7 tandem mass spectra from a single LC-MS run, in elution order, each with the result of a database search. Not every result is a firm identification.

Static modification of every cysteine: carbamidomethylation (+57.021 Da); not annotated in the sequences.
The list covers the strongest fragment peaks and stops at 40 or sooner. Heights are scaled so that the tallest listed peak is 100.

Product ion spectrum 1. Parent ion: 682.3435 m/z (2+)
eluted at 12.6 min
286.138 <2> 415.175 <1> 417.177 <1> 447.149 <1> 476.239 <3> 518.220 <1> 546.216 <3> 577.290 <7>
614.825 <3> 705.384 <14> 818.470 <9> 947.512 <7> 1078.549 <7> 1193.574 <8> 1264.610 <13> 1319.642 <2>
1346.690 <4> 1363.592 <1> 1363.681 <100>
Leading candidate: VADMATNTRGATR
Estimated probability: 80%
Measured neutral mass: 1362.672 Da
Peaks accounted for: precursor (1363.681), y12 (1264.610), y11 (1193.574), y10 (1078.549), y9 (947.512), b3 (286.138), b4 (417.177)

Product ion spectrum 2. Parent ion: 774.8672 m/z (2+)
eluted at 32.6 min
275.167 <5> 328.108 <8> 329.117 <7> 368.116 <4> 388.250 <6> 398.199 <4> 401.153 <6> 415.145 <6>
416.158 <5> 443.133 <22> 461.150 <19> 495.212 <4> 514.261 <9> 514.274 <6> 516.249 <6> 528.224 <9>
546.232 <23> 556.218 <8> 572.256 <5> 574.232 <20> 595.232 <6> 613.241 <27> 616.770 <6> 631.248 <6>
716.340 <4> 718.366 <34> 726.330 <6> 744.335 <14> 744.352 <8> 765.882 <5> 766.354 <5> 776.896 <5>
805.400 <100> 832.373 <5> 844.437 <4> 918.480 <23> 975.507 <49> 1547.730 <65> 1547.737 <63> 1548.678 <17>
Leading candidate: ENQCVIISGESGAGK
Estimated probability: 55%
Measured neutral mass: 1547.720 Da
Peaks accounted for: y9 (805.400), b5-H2O (613.241), y10 (918.480), b6 (744.335), b6-H2O (726.330), b5 (631.248), precursor-NH3 2+ (766.354), y3 (275.167), a6 (716.340)

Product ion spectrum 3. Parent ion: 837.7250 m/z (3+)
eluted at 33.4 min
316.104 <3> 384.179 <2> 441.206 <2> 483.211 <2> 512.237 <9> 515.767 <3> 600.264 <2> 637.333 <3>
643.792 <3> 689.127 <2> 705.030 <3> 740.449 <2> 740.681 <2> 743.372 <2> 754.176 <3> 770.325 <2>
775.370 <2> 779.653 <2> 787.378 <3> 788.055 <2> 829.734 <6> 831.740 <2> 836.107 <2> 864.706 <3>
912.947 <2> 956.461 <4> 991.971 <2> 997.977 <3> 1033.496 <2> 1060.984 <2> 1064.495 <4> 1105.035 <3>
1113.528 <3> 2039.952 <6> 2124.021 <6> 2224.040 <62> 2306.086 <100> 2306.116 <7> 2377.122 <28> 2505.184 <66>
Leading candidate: GMVPSGASTGEYEAVELRDGDKSR
Estimated probability: 60%
Measured neutral mass: 2510.153 Da
Peaks accounted for: y22-NH3 (2306.086), y21 (2224.040), y19 (2039.952), y17 2+ (956.461), y16 2+ (912.947), y18 2+ (991.971)

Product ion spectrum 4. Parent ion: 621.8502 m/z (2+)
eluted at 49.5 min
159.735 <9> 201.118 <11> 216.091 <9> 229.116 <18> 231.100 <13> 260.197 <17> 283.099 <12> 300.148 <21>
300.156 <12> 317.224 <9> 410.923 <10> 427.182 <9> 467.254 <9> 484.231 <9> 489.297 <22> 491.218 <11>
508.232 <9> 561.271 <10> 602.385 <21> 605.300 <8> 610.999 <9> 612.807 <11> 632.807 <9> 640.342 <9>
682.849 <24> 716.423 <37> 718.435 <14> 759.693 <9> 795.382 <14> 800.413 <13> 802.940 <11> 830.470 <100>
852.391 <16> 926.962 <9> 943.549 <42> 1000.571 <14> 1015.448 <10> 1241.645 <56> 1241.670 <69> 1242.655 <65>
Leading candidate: ADLINNLGTIAK
Estimated probability: 85%
Formula: C54H95N15O18
Theoretical neutral mass: 1241.6980 Da
Measured neutral mass: 1241.686 Da
Peaks accounted for: y8 (830.470), y9 (943.549), y7 (716.423), y5 (489.297), y6 (602.385), b3 (300.156), y2-NH3 (201.118)

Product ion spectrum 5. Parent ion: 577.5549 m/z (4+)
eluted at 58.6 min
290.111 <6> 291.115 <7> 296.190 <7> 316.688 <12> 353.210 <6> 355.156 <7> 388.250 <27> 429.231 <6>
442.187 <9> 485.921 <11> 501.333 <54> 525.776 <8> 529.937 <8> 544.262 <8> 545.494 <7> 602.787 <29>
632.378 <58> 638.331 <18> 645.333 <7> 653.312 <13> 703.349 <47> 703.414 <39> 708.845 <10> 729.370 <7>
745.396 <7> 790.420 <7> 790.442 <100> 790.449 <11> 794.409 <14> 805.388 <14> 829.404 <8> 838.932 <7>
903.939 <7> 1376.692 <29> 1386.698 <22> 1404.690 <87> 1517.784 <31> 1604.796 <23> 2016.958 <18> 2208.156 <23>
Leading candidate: VTIDDKKYSPQEISAMILQK
Estimated probability: 99%
Formula: C102H171N25O33S
Theoretical neutral mass: 2306.2192 Da
Measured neutral mass: 2306.190 Da
Peaks accounted for: b12 (1404.690), y5 (632.378), y4 (501.333), y6 (703.414), b13 (1517.784), a12 (1376.692), y3 (388.250), y19 (2208.156), b14 (1604.796), b12-H2O (1386.698), b11 2+ (638.331), b14-NH3 2+ (794.409), y5 2+ (316.688), y7 (790.449), b5 (544.262), b9 2+ (525.776), y13-H2O 2+ (745.396), b16 2+ (903.939), b4 (429.231)

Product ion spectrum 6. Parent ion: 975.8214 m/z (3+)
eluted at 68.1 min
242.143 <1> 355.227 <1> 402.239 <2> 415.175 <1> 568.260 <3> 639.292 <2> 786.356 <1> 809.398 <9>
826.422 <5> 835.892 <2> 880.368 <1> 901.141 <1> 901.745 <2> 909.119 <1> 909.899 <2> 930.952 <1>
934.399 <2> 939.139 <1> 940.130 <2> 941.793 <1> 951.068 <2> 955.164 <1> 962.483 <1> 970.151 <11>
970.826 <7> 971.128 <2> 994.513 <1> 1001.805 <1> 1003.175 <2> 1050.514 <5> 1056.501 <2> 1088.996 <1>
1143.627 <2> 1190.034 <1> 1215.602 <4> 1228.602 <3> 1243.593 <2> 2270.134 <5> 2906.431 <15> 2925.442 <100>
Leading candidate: QILDDAGIVDTDGDGIRELDGQNINLR
Estimated probability: 60%
Measured neutral mass: 2924.442 Da
Peaks accounted for: precursor (2925.442), precursor-NH3 3+ (970.151), b8-NH3 (809.398), y21 (2270.134), y19 2+ (1050.514), b8 (826.422), b5-NH3 (568.260), y23 2+ (1228.602), b6-NH3 (639.292), b20 2+ (1056.501), y3 (402.239), b3 (355.227)

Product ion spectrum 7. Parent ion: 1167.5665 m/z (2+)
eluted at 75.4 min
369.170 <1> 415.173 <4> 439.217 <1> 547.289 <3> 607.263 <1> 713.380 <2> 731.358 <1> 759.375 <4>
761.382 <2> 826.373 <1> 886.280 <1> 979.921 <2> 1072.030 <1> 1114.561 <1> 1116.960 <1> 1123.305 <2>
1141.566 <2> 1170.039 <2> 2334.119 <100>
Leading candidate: AEDVKGIEDALAEAYPDWSVR
Estimated probability: 60%
Measured neutral mass: 2333.118 Da
Peaks accounted for: precursor (2334.119), y6 (759.375), y4 (547.289), b11 (1141.566), b7 (713.380)

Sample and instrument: Digestion: trypsin.